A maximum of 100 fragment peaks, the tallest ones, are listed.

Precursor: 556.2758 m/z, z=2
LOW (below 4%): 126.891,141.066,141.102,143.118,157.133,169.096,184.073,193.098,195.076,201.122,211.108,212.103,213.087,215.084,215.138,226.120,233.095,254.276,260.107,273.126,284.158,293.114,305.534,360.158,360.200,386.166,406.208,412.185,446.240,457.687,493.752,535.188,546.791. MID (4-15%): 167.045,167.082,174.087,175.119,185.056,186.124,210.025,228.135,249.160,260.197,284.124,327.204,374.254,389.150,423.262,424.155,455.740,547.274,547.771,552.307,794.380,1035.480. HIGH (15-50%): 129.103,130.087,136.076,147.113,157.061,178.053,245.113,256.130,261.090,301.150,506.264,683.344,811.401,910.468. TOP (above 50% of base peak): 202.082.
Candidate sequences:
- SNVQMEYIK | near certain, 99%
Elemental formula: C48H78N12O16S | Matched intensity: 69% | Bonds covered: 7 of 8 | Species: Dictyostelium discoideum | Neutral mass: 1110.537 Da | Order taken from the database: S1-N2
Identified fragments:
m/z 147.113: y1
m/z 260.197: y2
m/z 423.262: y3
m/z 552.307: y4
m/z 683.344: y5
m/z 811.401: y6
m/z 406.208: y6 2+
m/z 910.468: y7
m/z 455.740: y7 2+
m/z 202.082: b2
m/z 301.150: b3
m/z 129.103: y1-H2O
m/z 130.087: y1-NH3
m/z 794.380: y6-NH3
m/z 184.073: b2-H2O
m/z 185.056: b2-NH3
m/z 284.124: b3-NH3
m/z 412.185: b4-NH3
m/z 174.087: a2
m/z 547.274: precursor-H2O 2+
m/z 547.771: precursor-NH3 2+
m/z 228.135: int(VQ)
m/z 233.095: int(ME-CO)
m/z 260.107: int(QM)
m/z 261.090: int(ME)
m/z 293.114: int(EY)
m/z 389.150: int(QME)
m/z 424.155: int(MEY)
m/z 136.076: imm Y

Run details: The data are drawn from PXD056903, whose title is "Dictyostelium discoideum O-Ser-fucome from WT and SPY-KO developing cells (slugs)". Sample origin: Dictyostelium discoideum. Anti-FOS antibody bead immunoprecipitation from CHAPS lysate, elution with methylfucoside in urea, reduction, alkylation, LysC/trypsin digestion, C18 cleanup; nanoLC 75 min gradient, Q Exactive Plus, stepped HCD, top 20. Conditions of this sample: strain: AX3; genotype: wild type; treatment: immunoprecipitation with anti-O-Ser-fucose antibody; extract: anti-FOS immunoprecipitate. Digestion: trypsin. Mass spectrometer: Q Exactive Plus. Fragmentation method: HCD.